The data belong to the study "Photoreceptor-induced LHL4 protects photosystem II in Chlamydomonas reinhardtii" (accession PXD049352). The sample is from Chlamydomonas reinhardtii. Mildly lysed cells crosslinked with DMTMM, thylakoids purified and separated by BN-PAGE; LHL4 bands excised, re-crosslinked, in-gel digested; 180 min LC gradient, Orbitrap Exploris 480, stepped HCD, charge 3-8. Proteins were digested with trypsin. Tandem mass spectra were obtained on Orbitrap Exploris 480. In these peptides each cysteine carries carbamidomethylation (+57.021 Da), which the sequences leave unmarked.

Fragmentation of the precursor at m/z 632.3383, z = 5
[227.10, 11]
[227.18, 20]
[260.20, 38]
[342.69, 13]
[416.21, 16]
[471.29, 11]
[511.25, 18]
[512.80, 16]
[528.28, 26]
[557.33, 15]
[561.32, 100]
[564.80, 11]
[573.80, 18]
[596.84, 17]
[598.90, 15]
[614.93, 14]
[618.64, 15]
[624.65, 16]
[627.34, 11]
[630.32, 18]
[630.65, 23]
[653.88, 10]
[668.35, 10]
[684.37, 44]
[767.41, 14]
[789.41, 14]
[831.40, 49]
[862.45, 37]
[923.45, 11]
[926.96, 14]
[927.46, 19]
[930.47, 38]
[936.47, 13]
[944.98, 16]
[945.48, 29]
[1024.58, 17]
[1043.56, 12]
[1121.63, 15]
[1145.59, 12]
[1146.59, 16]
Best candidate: KGDLNVGM(ox)VLILPEGFELAPPDRVPAEIK plus an aluminium ion in place of three protons (+23.958 Da), site not determined [probable, 90%]
Neutral mass: 3156.655 Da
Peak labels: 561.32: y10²⁺, 831.40: b8, 684.37: b7, 930.47: b9, 260.20: y2, 862.45: b16²⁺, 945.48: y17²⁺+i, 528.28: b5, 630.65: y17³⁺+i, 227.18: int LI, 927.46: b17²⁺+i, 511.25: b5-NH3, 630.32: y17³⁺, 1024.58: y9, 596.84: y11²⁺, 512.80: y9²⁺, 416.21: b8²⁺, 944.98: y17²⁺, 1121.63: y10, 557.33: y5, 926.96: b17²⁺, 342.69: b7²⁺, 1043.56: b10, 627.34: b6